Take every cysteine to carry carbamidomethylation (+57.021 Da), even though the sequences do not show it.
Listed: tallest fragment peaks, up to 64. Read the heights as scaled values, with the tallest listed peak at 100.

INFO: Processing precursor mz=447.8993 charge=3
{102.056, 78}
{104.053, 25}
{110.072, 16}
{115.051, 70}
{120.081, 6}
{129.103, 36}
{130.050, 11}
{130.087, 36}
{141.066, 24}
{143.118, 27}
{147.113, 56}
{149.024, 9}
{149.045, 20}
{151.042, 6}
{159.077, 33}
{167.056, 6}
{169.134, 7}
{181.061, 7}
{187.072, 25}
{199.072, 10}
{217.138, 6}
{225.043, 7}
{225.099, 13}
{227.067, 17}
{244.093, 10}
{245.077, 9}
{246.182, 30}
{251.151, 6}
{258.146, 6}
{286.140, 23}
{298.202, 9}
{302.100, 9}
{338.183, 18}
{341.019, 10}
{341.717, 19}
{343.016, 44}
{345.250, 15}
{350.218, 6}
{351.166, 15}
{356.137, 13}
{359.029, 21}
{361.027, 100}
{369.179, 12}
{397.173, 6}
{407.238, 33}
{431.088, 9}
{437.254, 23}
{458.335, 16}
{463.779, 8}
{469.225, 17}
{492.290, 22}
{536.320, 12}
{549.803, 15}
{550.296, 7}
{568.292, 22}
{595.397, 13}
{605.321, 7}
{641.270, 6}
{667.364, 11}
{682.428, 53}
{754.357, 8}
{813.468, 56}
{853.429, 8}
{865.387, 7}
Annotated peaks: 102.056 = imm(E) | 104.053 = imm(M) | 110.072 = imm(H) | 115.051 = b2 | 129.103 = y1-H2O | 130.087 = y1-NH3 | 147.113 = y1 | 244.093 = b3 | 246.182 = y2 | 286.140 = int. DGL | 298.202 = y5++ | 302.100 = int. GED | 338.183 = int. SHL | 341.717 = y6++ | 345.250 = y3 | 350.218 = int. HLV | 356.137 = int. MSH | 407.238 = y7++ | 437.254 = int. SHLV | 458.335 = y4 | 463.779 = y8++ | 469.225 = int. LMSH | 492.290 = y9++ | 549.803 = y10++ | 595.397 = y5 | 605.321 = y11-H2O++ | 682.428 = y6 | 813.468 = y7
Putative IDs:
1. GGEDGLMSHLVVK [0.99]
Modifications: none
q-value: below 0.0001
Protein: Thioredoxin reductase (FUG_LOCUS258036, A0A4E9DI83)
Residues: 274-286

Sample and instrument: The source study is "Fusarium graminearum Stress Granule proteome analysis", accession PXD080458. The sample was taken from Fusarium graminearum. Sample conditions: extract: stress granule-enriched fraction. The digesting enzyme was trypsin. The mass spectrometer used for acquisition was Q Exactive.